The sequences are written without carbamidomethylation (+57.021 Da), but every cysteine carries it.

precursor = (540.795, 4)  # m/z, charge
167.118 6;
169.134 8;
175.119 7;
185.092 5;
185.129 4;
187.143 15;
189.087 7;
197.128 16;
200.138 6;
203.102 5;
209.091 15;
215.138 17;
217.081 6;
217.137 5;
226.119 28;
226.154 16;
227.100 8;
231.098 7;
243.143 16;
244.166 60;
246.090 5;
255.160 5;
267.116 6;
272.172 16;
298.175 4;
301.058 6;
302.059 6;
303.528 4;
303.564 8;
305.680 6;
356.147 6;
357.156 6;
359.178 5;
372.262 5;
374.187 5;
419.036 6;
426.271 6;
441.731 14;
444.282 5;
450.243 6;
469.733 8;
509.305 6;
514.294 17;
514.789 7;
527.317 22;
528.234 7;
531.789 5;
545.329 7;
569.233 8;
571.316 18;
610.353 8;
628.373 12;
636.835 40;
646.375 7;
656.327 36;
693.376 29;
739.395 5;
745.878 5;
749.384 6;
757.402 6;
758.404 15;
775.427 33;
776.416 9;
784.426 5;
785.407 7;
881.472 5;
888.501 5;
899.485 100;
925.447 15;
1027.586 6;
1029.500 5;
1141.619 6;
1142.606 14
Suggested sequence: KTITTTEIMNKPEETAKPK
Confidence: 99%
Modified residues: none
Elemental formula: C93H162N24O32S
Calculated monoisotopic mass: 2159.1508 Da
Matched intensity: 68%
Bond coverage: 10 of 18
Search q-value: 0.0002
Protein: Proteoglycan 4 (PRG4, Q92954)
Residues: 990-1008
Species: Homo sapiens
Stretches of unproven order: K1-T4, P12-A16, P18-K19
Labelled peaks:
185.09,internal TT-H2O
187.14,internal TI-CO
197.13,internal TI-H2O
200.14,internal AK
203.10,internal TT
215.14,internal TI
226.15,y2-H2O
231.10,internal TE
243.14,internal NK
244.17,y2
246.09,internal MN
356.15,internal PEE
359.18,internal IMN
372.26,y3
374.19,internal MNK
426.27,b4-H2O
441.73,y8-NH3²⁺
444.28,b4
450.24,y8²⁺
514.29,y9²⁺
527.32,b5-H2O
528.23,internal PEETA
545.33,b5
571.32,y10²⁺
628.37,b6-H2O
636.84,y11²⁺
646.38,b6
656.33,internal PEETAK
693.38,y12²⁺
749.38,y13-NH3²⁺
757.40,b7-H2O
775.43,b7
784.43,y7-H2O
785.41,y7-NH3
881.47,y8-H2O
888.50,b8
899.49,y8
1027.59,y9
1141.62,y10

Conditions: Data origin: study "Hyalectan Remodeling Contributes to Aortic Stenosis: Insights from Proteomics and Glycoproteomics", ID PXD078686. Sample origin: Homo sapiens. Human aortic valve leaflets from heart transplant donors (controls) and from patients with calcific aortic valve disease, the latter split into noncalcified and calcified regions, were profiled by extracellular matrix proteomics to study hyalectan remodelling. This dataset holds the guanidine hydrochloride (core matrisome) extracts. The sample: material: aortic valve leaflet; extract: 4 M guanidine hydrochloride extract (core matrisome), deglycosylated. The peptides result from digestion with trypsin. The instrument in this experiment was Q Exactive HF; ions were fragmented by HCD.